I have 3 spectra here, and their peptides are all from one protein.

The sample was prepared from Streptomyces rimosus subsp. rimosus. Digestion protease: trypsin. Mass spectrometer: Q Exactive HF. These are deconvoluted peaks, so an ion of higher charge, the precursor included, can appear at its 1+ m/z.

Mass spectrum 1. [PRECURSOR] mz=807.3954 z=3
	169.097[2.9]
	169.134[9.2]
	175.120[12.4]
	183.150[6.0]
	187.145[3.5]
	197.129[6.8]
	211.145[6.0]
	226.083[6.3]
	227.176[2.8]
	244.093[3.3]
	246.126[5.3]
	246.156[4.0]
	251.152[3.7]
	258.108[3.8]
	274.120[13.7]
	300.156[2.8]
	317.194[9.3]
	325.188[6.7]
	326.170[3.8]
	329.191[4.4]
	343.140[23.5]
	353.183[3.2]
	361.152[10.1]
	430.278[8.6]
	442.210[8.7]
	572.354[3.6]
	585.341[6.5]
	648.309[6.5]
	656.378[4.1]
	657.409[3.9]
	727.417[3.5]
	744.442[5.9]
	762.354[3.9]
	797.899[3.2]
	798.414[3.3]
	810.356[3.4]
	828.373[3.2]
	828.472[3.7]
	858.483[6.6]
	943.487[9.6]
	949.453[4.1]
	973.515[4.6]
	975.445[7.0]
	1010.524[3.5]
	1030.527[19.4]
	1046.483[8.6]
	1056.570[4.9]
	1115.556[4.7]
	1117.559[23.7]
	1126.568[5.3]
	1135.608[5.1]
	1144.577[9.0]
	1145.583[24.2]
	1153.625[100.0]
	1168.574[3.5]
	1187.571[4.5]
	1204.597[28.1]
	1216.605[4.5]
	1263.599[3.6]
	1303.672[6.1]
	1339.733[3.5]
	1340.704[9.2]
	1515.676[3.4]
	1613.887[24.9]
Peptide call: EAGIEEAGAFAAVSSGDNSNIIAAR
Certainty: 0.99
Fragment assignments: 175.120: y1; 246.156: y2; 258.108: b3; 300.156: int. GIE; 317.194: y3; 353.183: b4-H2O; 430.278: y4; 657.409: y6; 727.417: y7-NH3; 744.442: y7; 810.356: b9-H2O; 828.373: b9; 858.483: y8; 973.515: y9; 975.445: b10; 1030.527: y10; 1046.483: b11; 1117.559: y11; 1187.571: y12-NH3; 1204.597: y12; 1216.605: b13; 1303.672: y13

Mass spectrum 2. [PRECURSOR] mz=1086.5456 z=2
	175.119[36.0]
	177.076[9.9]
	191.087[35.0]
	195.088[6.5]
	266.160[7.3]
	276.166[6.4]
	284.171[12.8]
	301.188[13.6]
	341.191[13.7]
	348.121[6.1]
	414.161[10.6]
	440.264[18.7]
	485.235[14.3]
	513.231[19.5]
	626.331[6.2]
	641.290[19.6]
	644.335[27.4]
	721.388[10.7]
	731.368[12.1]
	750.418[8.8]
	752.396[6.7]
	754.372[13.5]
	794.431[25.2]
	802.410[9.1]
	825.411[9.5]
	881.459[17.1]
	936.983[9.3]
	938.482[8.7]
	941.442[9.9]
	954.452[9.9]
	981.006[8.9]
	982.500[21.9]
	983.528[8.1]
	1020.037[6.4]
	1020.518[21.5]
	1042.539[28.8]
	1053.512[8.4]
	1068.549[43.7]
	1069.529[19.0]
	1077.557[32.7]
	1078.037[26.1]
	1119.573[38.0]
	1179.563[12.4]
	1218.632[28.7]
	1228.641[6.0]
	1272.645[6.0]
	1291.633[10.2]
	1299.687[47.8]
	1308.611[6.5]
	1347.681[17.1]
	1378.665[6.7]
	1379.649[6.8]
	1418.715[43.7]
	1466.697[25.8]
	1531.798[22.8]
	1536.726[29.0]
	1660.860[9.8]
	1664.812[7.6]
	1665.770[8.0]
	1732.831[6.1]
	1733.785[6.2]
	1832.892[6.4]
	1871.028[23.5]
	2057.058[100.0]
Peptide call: DPSGGVQLAEVHTSPAWVGHK
Certainty: 0.99
Fragment assignments: 195.088: int. GH; 266.160: y2-H2O; 284.171: y2; 341.191: y3; 414.161: b5; 440.264: y4; 485.235: a6; 513.231: b6; 626.331: y5; 641.290: b7; 754.372: b8; 794.431: y7; 825.411: b9; 881.459: y8; 936.983: y18(2+); 954.452: b10; 982.500: y9; 1020.037: y20-H2O(2+); 1020.518: y20-NH3(2+); 1053.512: b11; 1078.037: prec-NH3(2+); 1119.573: y10; 1218.632: y11; 1291.633: b13; 1347.681: y12; 1378.665: b14; 1418.715: y13; 1531.798: y14; 1732.831: b17; 2057.058: y20

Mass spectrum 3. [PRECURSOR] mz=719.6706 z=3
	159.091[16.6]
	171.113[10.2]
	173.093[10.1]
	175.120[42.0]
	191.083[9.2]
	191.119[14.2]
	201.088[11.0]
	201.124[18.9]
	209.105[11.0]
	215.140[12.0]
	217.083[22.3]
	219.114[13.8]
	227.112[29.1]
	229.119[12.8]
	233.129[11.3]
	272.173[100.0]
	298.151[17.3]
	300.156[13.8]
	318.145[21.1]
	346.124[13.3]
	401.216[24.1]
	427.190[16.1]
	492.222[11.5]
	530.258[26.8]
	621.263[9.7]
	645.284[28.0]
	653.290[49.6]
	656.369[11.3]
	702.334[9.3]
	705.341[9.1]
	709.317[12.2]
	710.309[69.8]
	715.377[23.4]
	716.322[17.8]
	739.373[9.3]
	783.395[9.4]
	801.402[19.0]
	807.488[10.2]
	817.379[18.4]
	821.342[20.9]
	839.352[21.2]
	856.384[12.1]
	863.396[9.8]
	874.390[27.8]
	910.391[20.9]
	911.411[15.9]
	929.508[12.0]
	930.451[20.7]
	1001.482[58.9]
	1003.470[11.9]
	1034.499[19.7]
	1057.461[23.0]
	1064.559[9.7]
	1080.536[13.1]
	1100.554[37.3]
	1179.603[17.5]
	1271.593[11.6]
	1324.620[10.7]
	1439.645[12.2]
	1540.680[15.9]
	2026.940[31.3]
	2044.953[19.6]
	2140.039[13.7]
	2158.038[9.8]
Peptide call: TDEVEKVEAVFAEGPEEAHA
Certainty: 0.99
Fragment assignments: 209.105: y2-H2O; 217.083: b2; 227.112: y2; 298.151: y3; 300.156: int. VEA; 318.145: y6-H2O(2+); 346.124: b3; 427.190: y4; 653.290: y6; 702.334: b6; 710.309: y7; 783.395: b7-H2O; 801.402: b7; 821.342: y8-H2O; 839.352: y8; 910.391: y9; 930.451: b8; 1001.482: b9; 1034.499: b19(2+); 1057.461: y10; 1100.554: b10

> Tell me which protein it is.
Trk system potassium uptake protein TrkA (trkA1, A0ABY3YXW0).

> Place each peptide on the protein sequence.
EAGIEEAGAFAAVSSGDNSNIIAAR (60-84), DPSGGVQLAEVHTSPAWVGHK (141-161), TDEVEKVEAVFAEGPEEAHA (203-222).

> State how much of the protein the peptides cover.
The protein has 222 residues and they cover 66 of them (30%).